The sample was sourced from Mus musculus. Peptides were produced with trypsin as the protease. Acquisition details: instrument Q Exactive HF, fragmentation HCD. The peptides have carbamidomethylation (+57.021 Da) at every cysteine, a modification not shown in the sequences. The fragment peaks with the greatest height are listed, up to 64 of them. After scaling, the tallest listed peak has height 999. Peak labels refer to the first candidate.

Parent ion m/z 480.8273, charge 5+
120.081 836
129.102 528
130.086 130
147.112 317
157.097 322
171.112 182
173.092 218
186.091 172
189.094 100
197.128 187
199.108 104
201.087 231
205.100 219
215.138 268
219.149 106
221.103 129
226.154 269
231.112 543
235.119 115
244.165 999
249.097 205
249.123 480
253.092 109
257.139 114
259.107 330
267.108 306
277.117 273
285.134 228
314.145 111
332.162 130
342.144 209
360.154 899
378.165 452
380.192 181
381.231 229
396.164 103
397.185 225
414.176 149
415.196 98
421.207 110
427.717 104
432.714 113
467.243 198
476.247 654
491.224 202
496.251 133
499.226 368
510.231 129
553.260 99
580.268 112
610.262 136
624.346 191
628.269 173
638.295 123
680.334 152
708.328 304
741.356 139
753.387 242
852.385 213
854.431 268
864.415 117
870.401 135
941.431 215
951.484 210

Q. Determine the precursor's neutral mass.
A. 2399.100 Da, from (m/z − 1.00728) × 5.

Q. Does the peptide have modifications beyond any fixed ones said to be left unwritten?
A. No modification to report.

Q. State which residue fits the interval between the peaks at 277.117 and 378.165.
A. Spacing 101.048 -> threonine (T), residue mass 101.048.

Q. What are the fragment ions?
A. y1 147.112; y2 244.165; y4 496.251; y5 624.346; y6 753.387; y7 854.431; y7^2 427.717; y8 951.484; y8^2 476.247; b2 277.117; b3 378.165; y1-H2O 129.102; y1-NH3 130.086; y2-H2O 226.154; y8-H2O^2 467.243; b2-H2O 259.107; b3-H2O 360.154; a2 249.123; internal PT-CO 171.112; internal AE-CO 173.092; internal PT 199.108; internal AE 201.087; internal HP 235.119; internal EH-H2O 249.097; internal DH 253.092; internal HF-CO 257.139; internal EH 267.108; internal HF 285.134; internal IEH 380.192; internal EHF-H2O 396.164; internal EHF 414.176; internal HFVD 499.226; internal EKDH 510.231; internal PTEKDH 708.328; immonium F 120.081

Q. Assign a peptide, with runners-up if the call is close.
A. EFTMAEIEHFVDPTEKDHPK (high, 99%)